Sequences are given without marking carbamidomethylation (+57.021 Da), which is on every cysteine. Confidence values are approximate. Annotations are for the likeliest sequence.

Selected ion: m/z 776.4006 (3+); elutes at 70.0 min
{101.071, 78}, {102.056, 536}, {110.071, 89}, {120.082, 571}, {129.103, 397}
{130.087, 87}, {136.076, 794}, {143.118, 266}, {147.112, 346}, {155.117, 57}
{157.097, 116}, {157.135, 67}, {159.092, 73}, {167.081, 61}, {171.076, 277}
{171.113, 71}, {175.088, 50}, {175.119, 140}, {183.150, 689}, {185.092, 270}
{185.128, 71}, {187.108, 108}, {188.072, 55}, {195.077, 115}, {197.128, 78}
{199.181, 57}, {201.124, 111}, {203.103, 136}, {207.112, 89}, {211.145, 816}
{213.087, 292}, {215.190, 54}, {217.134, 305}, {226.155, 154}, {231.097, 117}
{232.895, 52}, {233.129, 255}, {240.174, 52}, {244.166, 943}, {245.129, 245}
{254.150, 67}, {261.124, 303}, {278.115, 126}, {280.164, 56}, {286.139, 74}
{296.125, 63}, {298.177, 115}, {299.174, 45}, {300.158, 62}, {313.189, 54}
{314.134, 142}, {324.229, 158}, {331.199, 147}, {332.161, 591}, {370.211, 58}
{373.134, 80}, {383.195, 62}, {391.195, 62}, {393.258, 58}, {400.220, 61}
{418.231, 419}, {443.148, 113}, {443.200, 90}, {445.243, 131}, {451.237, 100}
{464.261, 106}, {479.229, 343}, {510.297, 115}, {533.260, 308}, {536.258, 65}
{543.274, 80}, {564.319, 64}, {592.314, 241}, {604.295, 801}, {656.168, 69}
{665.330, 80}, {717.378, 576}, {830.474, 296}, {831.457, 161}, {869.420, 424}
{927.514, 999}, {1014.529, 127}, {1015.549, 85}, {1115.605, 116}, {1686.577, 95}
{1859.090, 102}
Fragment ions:
102.056,imm(E)
120.082,imm(F)
129.103,y_1-H2O
130.087,y_1-NH3
136.076,imm(Y)
143.118,internal IG-CO
147.112,y_1
157.097,y_3-H2O++
157.135,internal AI-CO
167.081,internal SP-H2O
171.113,internal IG
183.150,internal PL-CO
185.092,internal SP
185.128,internal AI
203.103,internal TE-CO
211.145,internal PL
213.087,internal TE-H2O
217.134,a_2
226.155,y_2-H2O
231.097,internal TE
233.129,internal PY-CO
244.166,y_2
245.129,b_2
261.124,internal PY
278.115,internal GYG
280.164,internal SPL-H2O
286.139,internal TSP
298.177,internal SPL
300.158,internal IAD
313.189,y_3-H2O
324.229,internal PLI
331.199,y_3
332.161,internal PYA
400.220,y_4-H2O
418.231,y_4
445.243,internal PYAI
451.237,a_4
464.261,y_9++
479.229,b_4
510.297,internal PLIAD
533.260,y_5
564.319,a_5
592.314,b_5
604.295,y_6
665.330,internal PYAIGY
717.378,y_7
830.474,y_8
869.420,b_8
927.514,y_9
1115.605,y_11
ID: FPYAIGYGLTETSPLIADSSPK
Confidence: 0.99
Modifications: none
Calculated mass: 2326.1733 Da
Mass error: +2.9 ppm
Intensity explained: 82%
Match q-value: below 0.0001
Source protein: AMP-binding enzyme (FUT82_16200, A0A0B7GZZ9)
Precursor neutral mass: 2326.180 Da

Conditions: Sample conditions: material: cell pellet. Proteolytic enzyme: trypsin. Mass spectrometer: Q Exactive.